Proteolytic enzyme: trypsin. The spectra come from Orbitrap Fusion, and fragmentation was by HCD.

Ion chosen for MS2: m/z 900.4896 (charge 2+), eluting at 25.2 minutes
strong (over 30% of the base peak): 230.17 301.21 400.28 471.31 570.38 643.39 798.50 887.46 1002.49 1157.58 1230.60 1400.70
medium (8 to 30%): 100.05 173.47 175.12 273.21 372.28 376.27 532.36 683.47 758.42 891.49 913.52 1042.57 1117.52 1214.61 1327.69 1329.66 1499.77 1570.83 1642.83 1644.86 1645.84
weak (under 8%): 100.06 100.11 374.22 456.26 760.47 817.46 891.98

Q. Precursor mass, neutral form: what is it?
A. Evaluating 2 × (m/z − 1.00728) gives 1798.965 Da.

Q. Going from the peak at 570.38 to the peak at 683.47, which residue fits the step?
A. Gap of 113.09 observed, consistent with residue mass 113.08 for leucine or isoleucine (L/I).

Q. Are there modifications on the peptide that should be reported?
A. The answer is yes: a TMT 6/10/11-plex tag on the N-terminus.

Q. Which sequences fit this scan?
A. [TMT6plex]-AVAVLDDEDGIVGAAR
Probability: 99%
Not ruled out: none close

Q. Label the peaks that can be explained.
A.
y1+ 175.12
tag ion 230.17
a1+ 273.21
b1+ 301.21
a2+ 372.28
y4+ 374.22
b2+ 400.28
y5-NH3+ 456.26
b3+ 471.31
b4+ 570.38
y7+ 643.39
b5+ 683.47
y8+ 758.42
b6+ 798.50
y9+ 887.46
p-H2O++ 891.49
p-NH3++ 891.98
b7+ 913.52
y10+ 1002.49
b8+ 1042.57
y11+ 1117.52
b9+ 1157.58
b10+ 1214.61
y12+ 1230.60
b11+ 1327.69
y13+ 1329.66
y14+ 1400.70
y15+ 1499.77

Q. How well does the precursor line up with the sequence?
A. +1.0 ppm, based on a calculated m/z of 900.4887.

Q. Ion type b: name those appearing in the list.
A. b1, b2, b3, b4, b5, b6, b7, b8, b9, b10 and b11.

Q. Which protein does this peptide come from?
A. Ion transport domain-containing protein (CHLRE_10g420500v5, A0A2K3D953), residues 1194 to 1209.

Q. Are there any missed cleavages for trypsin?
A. None were missed.